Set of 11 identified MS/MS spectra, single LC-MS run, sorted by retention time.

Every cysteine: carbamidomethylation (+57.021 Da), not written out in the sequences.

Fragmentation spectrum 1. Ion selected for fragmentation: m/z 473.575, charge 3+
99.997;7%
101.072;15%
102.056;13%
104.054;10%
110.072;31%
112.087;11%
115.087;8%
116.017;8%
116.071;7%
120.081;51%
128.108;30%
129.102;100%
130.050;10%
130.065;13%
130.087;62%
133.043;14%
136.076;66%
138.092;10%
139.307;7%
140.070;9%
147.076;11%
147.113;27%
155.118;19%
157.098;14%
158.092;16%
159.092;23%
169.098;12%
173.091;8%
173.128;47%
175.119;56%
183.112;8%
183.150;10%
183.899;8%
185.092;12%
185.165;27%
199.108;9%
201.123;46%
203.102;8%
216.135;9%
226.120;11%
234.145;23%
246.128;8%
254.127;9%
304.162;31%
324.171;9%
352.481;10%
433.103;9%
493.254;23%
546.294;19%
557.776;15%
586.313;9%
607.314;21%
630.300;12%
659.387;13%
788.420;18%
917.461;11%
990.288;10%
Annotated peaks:
175.119 y1
216.135 y3++
546.294 y4
659.387 y5
788.420 y6
917.461 y7
203.102 b2
158.092 y1-NH3
185.092 b2-H2O
101.072 imm(Q)
102.056 imm(E)
112.087 imm(R-NH3)
Proposed peptide: TTADLEELDKQR, probability 90%
Modifications: none; From protein: EF-hand domain-containing protein (RRG08_066182, A0AAE0YLG1); Location: 169-180; Taxon: Elysia crispata; Precursor neutral mass: 1417.703 Da

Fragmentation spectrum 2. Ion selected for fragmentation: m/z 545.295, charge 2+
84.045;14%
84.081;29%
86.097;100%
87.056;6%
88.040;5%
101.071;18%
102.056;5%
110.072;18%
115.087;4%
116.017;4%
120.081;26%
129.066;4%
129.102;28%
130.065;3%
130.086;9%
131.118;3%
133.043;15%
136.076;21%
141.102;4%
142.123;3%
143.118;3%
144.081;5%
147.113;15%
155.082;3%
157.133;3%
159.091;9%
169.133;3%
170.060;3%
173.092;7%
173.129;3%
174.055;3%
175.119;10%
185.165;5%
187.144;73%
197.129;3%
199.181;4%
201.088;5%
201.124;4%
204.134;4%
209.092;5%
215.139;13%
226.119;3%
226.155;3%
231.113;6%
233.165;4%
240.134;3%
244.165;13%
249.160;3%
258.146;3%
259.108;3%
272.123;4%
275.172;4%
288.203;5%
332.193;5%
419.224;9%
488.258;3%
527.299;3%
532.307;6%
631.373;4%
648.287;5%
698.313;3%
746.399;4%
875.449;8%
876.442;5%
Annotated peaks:
147.113 y1
275.172 y2
332.193 y3
419.224 y4
532.307 y5
631.373 y6
746.399 y7
875.449 y8
215.139 b2
129.102 y1-H2O
130.086 y1-NH3
258.146 y2-NH3
197.129 b2-H2O
187.144 a2
173.129 int(LS-CO)
201.124 int(LS)
84.045 imm(E-H2O)
84.081 imm(K-NH3)
86.097 imm(L/I)
88.040 imm(D)
101.071 imm(Q)
102.056 imm(E)
Proposed peptide: TIEDVLSGQK, probability 99%
Modifications: none; From protein: SH3 domain-binding glutamic acid-rich-like protein (RRG08_016437, A0AAE0Y995); Location: 24-33; Taxon: Elysia crispata; Precursor neutral mass: 1088.575 Da

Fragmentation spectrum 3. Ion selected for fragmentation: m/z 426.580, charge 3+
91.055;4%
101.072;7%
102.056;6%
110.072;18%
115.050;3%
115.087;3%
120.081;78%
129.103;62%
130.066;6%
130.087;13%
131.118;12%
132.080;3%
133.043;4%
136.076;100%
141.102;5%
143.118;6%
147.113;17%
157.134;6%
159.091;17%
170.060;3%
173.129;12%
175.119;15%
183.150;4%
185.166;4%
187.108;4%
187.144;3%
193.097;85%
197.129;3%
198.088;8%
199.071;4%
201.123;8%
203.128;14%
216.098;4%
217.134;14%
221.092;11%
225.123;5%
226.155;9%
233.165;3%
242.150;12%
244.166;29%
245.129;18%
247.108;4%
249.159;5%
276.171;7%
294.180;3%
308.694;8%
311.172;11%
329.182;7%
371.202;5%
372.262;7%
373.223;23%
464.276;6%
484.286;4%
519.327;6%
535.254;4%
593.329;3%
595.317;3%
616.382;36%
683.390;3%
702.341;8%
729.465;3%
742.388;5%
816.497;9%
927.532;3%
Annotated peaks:
147.113 y1
244.166 y2
372.262 y3
519.327 y4
616.382 y5
308.694 y5++
729.465 y6
816.497 y7
221.092 b2
129.103 y1-H2O
130.087 y1-NH3
226.155 y2-H2O
927.532 y8-NH3
193.097 a2
173.129 int(SL-CO)
198.088 int(QS-H2O)
201.123 int(SL)
216.098 int(QS)
217.134 int(PF-CO)
242.150 int(IQ)
245.129 int(PF)
276.171 int(FK)
311.172 int(IQS-H2O)
329.182 int(IQS)
373.223 int(PFK)
101.072 imm(Q)
120.081 imm(F)
136.076 imm(Y)
Proposed peptide: GYIQSLPFKPK, probability 99%
Modifications: none; From protein: Mitogen-activated protein kinase (RRG08_045949, A0AAE1E314); Location: 267-277; Taxon: Elysia crispata; Precursor neutral mass: 1276.718 Da

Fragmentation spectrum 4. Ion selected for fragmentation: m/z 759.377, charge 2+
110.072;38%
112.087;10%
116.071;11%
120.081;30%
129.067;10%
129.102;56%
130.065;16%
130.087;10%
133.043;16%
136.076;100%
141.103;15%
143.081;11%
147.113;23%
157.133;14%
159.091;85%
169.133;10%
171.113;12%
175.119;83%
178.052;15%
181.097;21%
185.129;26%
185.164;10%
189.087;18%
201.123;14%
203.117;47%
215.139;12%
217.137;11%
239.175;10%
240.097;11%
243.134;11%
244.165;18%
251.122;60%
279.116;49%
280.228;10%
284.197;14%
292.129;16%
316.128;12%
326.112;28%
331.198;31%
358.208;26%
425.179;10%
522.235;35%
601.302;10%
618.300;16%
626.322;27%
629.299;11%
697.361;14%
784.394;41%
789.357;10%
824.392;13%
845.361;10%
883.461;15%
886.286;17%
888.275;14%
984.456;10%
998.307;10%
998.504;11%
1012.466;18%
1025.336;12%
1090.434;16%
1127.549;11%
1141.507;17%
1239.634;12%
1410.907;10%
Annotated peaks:
147.113 y1
358.208 y3
626.322 y6
697.361 y7
784.394 y8
883.461 y9
1239.634 y12
279.116 b2
129.102 y1-H2O
130.087 y1-NH3
251.122 a2
120.081 imm(F)
Proposed peptide: FMIENVSAGPNPNK, probability 99%
Modifications: none; From protein: Uroporphyrinogen decarboxylase (RRG08_015070, A0AAE1B653); Location: 165-178; Taxon: Elysia crispata; Precursor neutral mass: 1516.739 Da

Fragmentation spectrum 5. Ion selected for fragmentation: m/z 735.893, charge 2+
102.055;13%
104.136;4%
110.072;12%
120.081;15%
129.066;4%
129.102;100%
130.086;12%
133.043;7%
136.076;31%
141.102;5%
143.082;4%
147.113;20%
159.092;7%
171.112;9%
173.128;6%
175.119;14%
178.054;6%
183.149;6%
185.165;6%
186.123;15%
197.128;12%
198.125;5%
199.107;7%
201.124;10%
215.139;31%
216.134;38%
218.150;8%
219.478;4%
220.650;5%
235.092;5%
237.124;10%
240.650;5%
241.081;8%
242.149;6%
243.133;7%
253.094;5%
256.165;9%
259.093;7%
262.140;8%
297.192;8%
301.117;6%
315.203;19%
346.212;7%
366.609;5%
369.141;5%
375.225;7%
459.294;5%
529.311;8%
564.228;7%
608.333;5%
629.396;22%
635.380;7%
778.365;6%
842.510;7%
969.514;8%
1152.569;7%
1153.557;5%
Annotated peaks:
147.113 y1
218.150 y2
346.212 y3
459.294 y4
629.396 y6
315.203 y6++
842.510 y8
243.133 b2
129.102 y1-H2O
130.086 y1-NH3
201.124 y2-NH3
102.055 a1
215.139 a2
Proposed peptide: ELEEQNVGLLQAK, probability 99%
Modifications: none; From protein: Myosin motor domain-containing protein (RRG08_031739, A0AAE0ZF02); Location: 818-830; Taxon: Elysia crispata; Precursor neutral mass: 1469.771 Da

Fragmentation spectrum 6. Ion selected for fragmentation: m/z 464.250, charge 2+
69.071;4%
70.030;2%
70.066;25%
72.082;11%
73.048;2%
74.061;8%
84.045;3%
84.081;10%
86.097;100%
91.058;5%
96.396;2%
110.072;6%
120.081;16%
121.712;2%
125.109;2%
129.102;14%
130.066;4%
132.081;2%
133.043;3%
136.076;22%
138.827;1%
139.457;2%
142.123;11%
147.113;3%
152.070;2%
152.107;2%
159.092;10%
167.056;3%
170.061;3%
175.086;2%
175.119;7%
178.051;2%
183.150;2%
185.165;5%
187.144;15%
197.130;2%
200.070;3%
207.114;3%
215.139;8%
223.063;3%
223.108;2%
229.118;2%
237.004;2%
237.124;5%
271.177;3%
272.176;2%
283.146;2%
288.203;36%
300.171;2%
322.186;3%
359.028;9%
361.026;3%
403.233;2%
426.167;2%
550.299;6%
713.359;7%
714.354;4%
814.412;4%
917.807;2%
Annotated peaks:
175.119 y1
288.203 y2
403.233 y3
550.299 y4
713.359 y5
814.412 y6
215.139 b2
271.177 y2-NH3
197.130 b2-H2O
187.144 a2
229.118 int(DL)
426.167 int(YFD)
74.061 imm(T)
86.097 imm(L/I)
120.081 imm(F)
136.076 imm(Y)
Proposed peptide: ITYFDLR, probability 99%
Modifications: none; From protein: Glutathione transferase (RRG08_025135, A0AAE0YAQ0); Location: 6-12; Taxon: Elysia crispata; Precursor neutral mass: 926.485 Da

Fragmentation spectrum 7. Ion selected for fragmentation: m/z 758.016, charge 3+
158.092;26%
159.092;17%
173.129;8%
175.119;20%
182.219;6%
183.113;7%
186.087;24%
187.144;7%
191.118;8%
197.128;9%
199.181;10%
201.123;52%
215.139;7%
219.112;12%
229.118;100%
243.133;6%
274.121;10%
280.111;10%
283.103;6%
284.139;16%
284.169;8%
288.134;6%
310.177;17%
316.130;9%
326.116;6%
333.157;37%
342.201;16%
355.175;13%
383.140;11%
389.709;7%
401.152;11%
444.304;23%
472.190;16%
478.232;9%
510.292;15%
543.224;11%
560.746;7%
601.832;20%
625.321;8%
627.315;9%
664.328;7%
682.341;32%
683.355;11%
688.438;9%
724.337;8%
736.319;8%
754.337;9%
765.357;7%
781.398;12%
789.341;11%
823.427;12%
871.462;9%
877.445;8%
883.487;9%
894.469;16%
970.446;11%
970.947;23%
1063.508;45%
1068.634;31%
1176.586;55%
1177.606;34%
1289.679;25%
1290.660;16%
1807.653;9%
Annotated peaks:
175.119 y1
444.304 y3
601.832 y11++
970.446 y17++
186.087 b2
333.157 b3
871.462 y7-NH3
316.130 b3-NH3
158.092 a2
970.947 y17++ 13C
Proposed peptide: NAFACFDEDGTGVISEDRLR, probability 90%
Modifications: only the fixed ones; From protein: EF-hand domain-containing protein (RRG08_016632, A0AAE0YWR4); Location: 105-124; Taxon: Elysia crispata; Precursor neutral mass: 2271.026 Da

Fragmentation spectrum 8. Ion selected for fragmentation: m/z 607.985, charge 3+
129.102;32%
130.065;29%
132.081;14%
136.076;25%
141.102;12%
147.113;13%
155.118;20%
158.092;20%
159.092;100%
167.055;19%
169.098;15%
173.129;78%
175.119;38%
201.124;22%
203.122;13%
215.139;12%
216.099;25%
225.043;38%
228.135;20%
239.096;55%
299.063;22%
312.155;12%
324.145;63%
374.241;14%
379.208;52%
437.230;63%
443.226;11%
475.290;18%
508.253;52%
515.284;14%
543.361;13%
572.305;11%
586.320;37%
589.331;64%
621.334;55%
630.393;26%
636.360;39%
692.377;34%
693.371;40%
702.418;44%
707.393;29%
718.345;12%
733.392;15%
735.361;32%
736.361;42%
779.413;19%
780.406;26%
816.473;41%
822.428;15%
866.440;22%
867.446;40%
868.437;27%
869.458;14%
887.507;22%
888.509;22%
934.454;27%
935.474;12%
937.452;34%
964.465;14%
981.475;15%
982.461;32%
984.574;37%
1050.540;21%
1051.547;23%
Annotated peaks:
147.113 y1
374.241 y3
475.290 y4
589.331 y5
702.418 y6
888.509 y7
515.284 b5
586.320 b6
733.392 b7
934.454 b9
129.102 y1-H2O
572.305 y5-NH3
169.098 b2-NH3
443.226 int(INTN)
159.092 imm(W)
Proposed peptide: KGETVAFSNWINTNLK, probability 99%
Modifications: none; From protein: Fimbrin (RRG08_033962, A0AAE0YRL4); Location: 119-134; Taxon: Elysia crispata; Precursor neutral mass: 1820.933 Da

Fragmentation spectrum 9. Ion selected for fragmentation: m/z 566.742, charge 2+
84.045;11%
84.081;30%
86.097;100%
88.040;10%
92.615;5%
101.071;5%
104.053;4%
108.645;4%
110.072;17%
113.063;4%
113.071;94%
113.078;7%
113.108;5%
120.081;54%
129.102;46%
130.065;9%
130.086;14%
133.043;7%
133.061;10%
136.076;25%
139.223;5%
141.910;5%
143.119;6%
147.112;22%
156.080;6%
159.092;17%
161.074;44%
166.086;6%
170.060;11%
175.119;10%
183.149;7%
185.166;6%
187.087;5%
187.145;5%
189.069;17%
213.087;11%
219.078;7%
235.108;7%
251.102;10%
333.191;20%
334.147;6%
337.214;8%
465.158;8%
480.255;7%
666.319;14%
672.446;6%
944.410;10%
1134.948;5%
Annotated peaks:
147.112 y1
333.191 y2
480.255 y3
666.319 y5
944.410 y7
189.069 b2
129.102 y1-H2O
130.086 y1-NH3
161.074 a2
465.158 int(DYAD)
84.081 imm(K-NH3)
88.040 imm(D)
104.053 imm(M)
120.081 imm(F)
136.076 imm(Y)
159.092 imm(W)
Proposed peptide: GMDYADFWK, probability 99%
Modifications: none; From protein: Uncharacterized protein (RRG08_050156, A0AAE1ADZ3); Location: 119-127; Taxon: Elysia crispata; Precursor neutral mass: 1131.469 Da

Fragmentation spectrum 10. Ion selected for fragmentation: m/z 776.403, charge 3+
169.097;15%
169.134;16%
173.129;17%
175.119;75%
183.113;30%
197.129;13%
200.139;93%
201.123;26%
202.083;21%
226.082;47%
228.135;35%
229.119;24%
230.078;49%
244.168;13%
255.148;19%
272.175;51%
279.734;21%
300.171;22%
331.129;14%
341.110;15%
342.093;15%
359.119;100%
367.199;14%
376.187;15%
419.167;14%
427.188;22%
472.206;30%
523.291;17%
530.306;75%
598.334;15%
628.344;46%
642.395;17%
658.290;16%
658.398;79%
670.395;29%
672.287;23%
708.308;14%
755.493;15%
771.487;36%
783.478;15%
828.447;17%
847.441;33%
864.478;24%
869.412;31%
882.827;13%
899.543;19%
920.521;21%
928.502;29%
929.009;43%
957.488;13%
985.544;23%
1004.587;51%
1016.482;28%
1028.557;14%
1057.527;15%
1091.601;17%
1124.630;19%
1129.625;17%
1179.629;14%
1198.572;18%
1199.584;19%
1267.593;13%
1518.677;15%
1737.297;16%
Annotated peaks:
175.119 y1
530.306 y4
658.398 y5
771.487 y6
899.543 y7
1129.625 y9
928.502 y15++
359.119 b3
472.206 b4
672.287 b6
1198.572 b10
226.082 b2-H2O
341.110 b3-H2O
342.093 b3-NH3
331.129 a3
929.009 y15++ 13C
1199.584 b10 13C
Proposed peptide: [+42.0106]-SNDLEALRQETEQLKNQIR, probability 99%
Modifications: acetylation on the N-terminus; From protein: Guanine nucleotide-binding protein subunit beta (RRG08_058987, A0AAE1E7H8); Location: 2-20; Taxon: Elysia crispata; Precursor neutral mass: 2326.187 Da

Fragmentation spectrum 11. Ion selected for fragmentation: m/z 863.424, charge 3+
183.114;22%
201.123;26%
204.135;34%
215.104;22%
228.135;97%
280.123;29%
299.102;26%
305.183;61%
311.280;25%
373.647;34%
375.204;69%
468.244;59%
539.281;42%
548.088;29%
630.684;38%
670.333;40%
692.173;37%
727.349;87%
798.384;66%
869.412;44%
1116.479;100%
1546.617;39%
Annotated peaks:
204.135 y2
305.183 y3
468.244 y4
539.281 y5
670.333 y6
727.349 y7
798.384 y8
869.412 y9
1116.479 y11
228.135 b2
375.204 b3
183.114 int(SL-H2O)
201.123 int(SL)
215.104 int(VD)
Proposed peptide: LNFVDVATGSLGQGLSCAAGMAYTGK, probability 90%
Modifications: only the fixed ones; From protein: Transketolase (RRG08_035680, A0AAE1CVI5); Location: 115-140; Taxon: Elysia crispata; Precursor neutral mass: 2587.250 Da

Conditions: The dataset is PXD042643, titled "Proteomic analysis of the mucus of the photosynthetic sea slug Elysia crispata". The analysed material came from Elysia crispata. Mucus extracted in Tris/urea/SDS buffer, reduced, alkylated, acetone-precipitated; SDS-PAGE, in-gel trypsin digestion; nanoLC (EASY-Spray C18, 120 min gradient) on Q Exactive Orbitrap MS/MS. Peptides were produced with trypsin as the protease. Instrument and fragmentation method: Q Exactive, HCD.